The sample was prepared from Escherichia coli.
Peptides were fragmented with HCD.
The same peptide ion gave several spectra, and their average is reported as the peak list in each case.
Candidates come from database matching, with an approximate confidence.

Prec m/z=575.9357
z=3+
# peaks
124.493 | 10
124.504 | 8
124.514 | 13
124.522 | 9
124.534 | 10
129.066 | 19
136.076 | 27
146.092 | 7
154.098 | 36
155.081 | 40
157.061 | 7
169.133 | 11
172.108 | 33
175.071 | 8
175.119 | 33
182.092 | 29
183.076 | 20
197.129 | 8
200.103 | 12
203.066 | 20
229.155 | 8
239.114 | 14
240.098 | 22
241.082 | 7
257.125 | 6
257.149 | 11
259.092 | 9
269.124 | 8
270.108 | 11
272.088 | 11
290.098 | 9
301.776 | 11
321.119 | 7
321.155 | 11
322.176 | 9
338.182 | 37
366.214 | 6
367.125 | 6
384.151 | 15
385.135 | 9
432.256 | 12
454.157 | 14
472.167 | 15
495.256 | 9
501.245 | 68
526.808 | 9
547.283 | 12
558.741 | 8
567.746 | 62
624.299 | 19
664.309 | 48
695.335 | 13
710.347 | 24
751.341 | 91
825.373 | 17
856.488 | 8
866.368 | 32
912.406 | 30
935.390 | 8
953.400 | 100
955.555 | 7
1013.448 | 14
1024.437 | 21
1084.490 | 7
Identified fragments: 432.256 [y3 +REK]; 547.283 [y4 +D]; 710.347 [y5 +Y]; 825.373 [y6 +D]; 912.406 [y7 +S]; 1013.448 [y8 +T]; 1084.490 [y9 +A]; 366.214 [b3-H2O]; 495.256 [b4-H2O]; 624.299 [b5-H2O]; 695.335 [b6-H2O]; 136.076 [imm(Y)]
First choice: QQ[Methyl]IEEATSDYDREK
Confidence: 0.99
Competing matches: -
PTMs: methylation on Q2 | Molecular formula: C71H112N20O30 | Calculated mass: 1724.7853 Da | Bonds covered: 7 of 13